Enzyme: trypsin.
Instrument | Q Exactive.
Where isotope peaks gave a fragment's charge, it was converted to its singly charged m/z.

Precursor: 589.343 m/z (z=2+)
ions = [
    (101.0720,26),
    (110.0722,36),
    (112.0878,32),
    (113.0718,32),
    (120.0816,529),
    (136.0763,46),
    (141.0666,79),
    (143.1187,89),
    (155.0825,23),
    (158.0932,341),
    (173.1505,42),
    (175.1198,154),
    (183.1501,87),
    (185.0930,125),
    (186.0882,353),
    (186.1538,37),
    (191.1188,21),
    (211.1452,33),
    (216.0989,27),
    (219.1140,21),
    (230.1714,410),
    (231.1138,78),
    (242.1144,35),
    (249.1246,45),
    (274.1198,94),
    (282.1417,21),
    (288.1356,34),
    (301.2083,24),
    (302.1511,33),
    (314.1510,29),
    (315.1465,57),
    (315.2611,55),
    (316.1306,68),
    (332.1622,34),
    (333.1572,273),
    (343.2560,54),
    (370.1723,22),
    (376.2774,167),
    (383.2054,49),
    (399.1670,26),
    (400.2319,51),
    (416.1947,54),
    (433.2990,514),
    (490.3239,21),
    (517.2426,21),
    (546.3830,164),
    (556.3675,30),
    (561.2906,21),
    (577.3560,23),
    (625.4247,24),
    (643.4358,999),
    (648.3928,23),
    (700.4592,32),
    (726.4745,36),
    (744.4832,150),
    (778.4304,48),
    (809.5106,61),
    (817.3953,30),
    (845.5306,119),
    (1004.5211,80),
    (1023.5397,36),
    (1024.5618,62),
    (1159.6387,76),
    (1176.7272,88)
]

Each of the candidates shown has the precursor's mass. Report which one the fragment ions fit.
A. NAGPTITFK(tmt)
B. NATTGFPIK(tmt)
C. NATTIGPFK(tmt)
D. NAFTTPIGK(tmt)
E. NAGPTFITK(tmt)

It is D, NAFTTPIGK(tmt).

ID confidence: 99%
Peak annotations: 643.4358 is y4 | 120.0816 is Imm-F | 433.2990 is y2 | 230.1714 is intact tag | 186.0882 is b2 | 158.0932 is a2 | 333.1572 is b3 | 376.2774 is y1 | 546.3830 is y3 | 744.4832 is y5 | 845.5306 is y6 | 183.1501 is int(PI-CO) | 231.1138 is int(FT-H2O) | 316.1306 is b3-NH3 | 315.1465 is b3-H2O | 416.1947 is b4-H2O | 249.1246 is int(FT) | 726.4745 is y5-H2O | 211.1452 is int(PI) | 625.4247 is y4-H2O | 191.1188 is int(AF-CO) | 219.1140 is int(AF) | 517.2426 is b5-H2O